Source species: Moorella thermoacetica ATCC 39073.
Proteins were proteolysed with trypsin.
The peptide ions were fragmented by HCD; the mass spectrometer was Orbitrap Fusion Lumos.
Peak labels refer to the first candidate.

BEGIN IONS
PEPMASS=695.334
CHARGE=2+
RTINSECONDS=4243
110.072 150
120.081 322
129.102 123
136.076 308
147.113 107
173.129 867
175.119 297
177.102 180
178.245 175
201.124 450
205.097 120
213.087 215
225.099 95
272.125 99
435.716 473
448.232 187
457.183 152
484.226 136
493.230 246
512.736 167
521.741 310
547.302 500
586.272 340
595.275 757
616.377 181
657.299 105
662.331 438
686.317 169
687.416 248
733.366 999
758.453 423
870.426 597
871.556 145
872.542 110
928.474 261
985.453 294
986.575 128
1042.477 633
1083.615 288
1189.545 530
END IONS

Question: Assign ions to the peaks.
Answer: 175.12 is y1 | 448.23 is y4 | 547.30 is y5 | 662.33 is y6 | 733.37 is y7 | 870.43 is y8 | 435.72 is y8²⁺ | 985.45 is y9 | 493.23 is y9²⁺ | 1042.48 is y10 | 521.74 is y10²⁺ | 1189.55 is y11 | 595.28 is y11²⁺ | 201.12 is b2 | 657.30 is b6 | 484.23 is y9-H2O²⁺ | 512.74 is y10-H2O²⁺ | 586.27 is y11-H2O²⁺ | 173.13 is a2 | 177.10 is internal-FG-CO | 205.10 is internal-FG | 457.18 is internal-FGDH | 110.07 is immonium H | 120.08 is immonium F

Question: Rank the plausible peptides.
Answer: SIFGDHADVMAAR
Reliability: confident, 99%